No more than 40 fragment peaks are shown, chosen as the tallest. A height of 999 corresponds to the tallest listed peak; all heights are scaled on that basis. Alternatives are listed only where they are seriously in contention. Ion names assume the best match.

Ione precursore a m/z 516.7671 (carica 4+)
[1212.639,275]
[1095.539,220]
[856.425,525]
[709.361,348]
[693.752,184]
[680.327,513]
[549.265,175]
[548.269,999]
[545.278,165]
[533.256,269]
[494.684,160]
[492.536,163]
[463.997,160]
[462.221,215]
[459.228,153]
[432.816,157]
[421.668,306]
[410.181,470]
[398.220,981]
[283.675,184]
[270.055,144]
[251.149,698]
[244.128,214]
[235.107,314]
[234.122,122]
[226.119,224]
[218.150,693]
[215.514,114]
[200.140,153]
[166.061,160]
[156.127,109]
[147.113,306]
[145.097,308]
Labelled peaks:
m/z 147.113: y1
m/z 200.140: y2-18
m/z 218.150: y2
m/z 244.128: int DK
m/z 251.149: b2
m/z 398.220: b3
m/z 462.221: y4
m/z 533.256: y5
m/z 548.269: y10^2+
m/z 680.327: y6
m/z 709.361: b6
m/z 856.425: b7
m/z 1095.539: y10
Top candidate: LHFPVDFITADKFAEDAK (0.99)
Modifications: none | Elemental formula: C97H142N22O28 | Share of listed intensity explained: 60% | Backbone bonds with an ion: 10 of 17 | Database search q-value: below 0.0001 | Organism: Diaphorina citri | Measured neutral mass: 2063.039 Da | Residues whose order the peaks leave open: L1-H2, P4-D6, T9-K12, E15-D16

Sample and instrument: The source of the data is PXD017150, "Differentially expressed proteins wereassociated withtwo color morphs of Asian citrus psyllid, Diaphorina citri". This one is from Diaphorina citri. Digestion of the proteins employed trypsin. Analysis was carried out on Q Exactive.